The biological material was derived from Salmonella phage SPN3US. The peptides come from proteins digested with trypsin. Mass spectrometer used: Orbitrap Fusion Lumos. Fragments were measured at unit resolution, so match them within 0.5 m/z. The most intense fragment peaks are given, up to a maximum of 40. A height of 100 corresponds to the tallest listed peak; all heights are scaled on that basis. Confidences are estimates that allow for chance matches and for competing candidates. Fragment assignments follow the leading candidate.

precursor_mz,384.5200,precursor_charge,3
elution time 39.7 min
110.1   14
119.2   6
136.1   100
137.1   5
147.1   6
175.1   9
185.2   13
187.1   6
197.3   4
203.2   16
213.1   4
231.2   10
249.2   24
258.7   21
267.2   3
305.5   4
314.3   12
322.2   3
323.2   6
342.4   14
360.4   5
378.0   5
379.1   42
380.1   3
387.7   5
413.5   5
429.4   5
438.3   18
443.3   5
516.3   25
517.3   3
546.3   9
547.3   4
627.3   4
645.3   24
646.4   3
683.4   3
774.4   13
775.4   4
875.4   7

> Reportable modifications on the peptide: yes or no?
No, nothing to report.

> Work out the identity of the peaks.
175.1 → y1
322.2 → y2
516.3 → y4
258.7 → y4²⁺
645.3 → y5
323.2 → y5²⁺
774.4 → y6
875.4 → y7
438.3 → y7²⁺
627.3 → y5-H2O
314.3 → y5-H2O²⁺
249.2 → a2
110.1 → imm H
136.1 → imm Y
517.3 → y4+i
646.4 → y5+i
775.4 → y6+i

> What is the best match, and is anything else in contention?
#1 YLTEEHGFR 0.99